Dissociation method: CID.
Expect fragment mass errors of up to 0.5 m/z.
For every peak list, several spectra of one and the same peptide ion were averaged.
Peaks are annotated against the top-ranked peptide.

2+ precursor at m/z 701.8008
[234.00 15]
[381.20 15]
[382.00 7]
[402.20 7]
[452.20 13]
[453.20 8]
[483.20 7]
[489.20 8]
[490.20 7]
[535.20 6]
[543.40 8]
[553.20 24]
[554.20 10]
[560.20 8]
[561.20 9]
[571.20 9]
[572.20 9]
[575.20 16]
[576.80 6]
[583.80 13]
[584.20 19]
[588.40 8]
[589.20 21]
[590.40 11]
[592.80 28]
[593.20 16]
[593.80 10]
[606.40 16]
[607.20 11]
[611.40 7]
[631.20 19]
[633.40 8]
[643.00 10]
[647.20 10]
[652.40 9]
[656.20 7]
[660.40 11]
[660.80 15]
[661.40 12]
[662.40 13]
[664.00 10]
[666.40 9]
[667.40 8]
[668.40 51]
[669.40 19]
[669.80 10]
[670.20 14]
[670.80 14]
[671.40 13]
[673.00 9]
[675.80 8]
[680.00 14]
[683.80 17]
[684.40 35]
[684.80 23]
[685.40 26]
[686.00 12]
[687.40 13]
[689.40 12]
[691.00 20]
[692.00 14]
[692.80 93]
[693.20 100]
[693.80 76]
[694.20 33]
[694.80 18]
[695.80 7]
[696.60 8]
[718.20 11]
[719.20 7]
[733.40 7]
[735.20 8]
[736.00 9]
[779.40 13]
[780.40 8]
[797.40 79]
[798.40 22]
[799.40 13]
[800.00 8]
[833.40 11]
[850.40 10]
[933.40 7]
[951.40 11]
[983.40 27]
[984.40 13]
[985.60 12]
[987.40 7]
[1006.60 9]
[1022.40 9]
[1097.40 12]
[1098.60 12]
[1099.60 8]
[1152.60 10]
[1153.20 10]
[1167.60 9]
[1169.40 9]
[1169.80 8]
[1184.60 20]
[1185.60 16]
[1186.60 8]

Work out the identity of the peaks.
{"precursor-H2O++": 693.20, "y7": 797.40, "y6": 668.40, "y10++": 592.80, "y8": 983.40, "y5": 553.20, "y7 iso1": 798.40, "y10": 1184.60, "y6 iso1": 669.40, "b5": 606.40, "y10 iso1": 1185.60, "y3": 381.20, "y7-H2O": 779.40, "y4": 452.20, "y8 iso1": 984.40, "y9": 1097.40, "b7-NH3": 833.40, "b8": 951.40, "y5 iso1": 554.20, "b7": 850.40, "b9": 1022.40, "y11++": 666.40, "b5-H2O": 588.40, "b4-H2O": 402.20, "b8-H2O": 933.40}

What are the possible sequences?
- AFSNWEDTAM(ox)SK (confidence 99%)